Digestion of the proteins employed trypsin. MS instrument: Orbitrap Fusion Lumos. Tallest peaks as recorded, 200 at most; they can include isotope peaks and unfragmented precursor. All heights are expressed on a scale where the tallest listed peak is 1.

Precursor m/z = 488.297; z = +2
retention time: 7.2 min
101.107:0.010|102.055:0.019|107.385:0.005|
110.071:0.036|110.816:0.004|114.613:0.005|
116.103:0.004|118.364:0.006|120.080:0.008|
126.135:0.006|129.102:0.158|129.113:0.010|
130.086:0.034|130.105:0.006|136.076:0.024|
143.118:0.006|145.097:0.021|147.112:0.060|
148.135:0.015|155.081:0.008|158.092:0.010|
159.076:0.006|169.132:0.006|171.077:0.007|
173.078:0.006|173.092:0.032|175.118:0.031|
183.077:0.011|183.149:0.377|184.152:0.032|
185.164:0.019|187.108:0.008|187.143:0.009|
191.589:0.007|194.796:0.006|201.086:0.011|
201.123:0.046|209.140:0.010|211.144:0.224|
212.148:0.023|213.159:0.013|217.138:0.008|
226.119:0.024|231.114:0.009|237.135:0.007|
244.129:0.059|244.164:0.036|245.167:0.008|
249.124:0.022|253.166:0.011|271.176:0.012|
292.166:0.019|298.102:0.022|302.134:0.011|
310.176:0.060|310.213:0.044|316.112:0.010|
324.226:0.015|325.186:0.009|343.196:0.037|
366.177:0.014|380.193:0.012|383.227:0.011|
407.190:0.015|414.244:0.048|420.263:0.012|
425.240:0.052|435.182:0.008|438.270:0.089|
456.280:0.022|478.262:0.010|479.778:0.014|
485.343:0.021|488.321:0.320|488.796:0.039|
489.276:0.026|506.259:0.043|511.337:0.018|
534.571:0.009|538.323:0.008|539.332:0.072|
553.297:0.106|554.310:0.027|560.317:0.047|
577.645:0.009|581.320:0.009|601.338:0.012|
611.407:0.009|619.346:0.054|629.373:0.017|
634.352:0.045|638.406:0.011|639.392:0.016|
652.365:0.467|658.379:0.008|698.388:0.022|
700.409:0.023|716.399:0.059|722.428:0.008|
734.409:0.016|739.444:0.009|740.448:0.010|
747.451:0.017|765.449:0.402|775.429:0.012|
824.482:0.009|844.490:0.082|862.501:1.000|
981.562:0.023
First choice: LPIVDKYK
How sure: near certain
PTMs: none
Share of listed intensity explained: 70%
Bond coverage: 7 of 7
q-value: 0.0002
Order taken from the database: none
Fragment assignments: immonium K (101.11) | y1-H2O (129.10) | y1-NH3 (130.09) | y1-H2O M+1 (130.11) | immonium Y (136.08) | y1 (147.11) | a2 (183.15) | a2 M+1 (184.15) | internal IV-CO (185.16) | b2 (211.14) | b2 M+1 (212.15) | internal IV (213.16) | internal DK (244.13) | y2-H2O (292.17) | y2 (310.18) | internal PIV (310.21) | b3 (324.23) | internal VDK (343.20) | y6++ (383.23) | internal DKY (407.19) | internal PIVD (425.24) | y3 (438.27) | internal IVDK (456.28) | p-NH3++ (479.78) | internal VDKY (506.26) | b5 (538.32) | y4 (553.30) | y5-H2O (634.35) | y5 (652.37) | internal PIVDKY (716.40) | y6 (765.45) | y7-H2O (844.49) | y7 (862.50)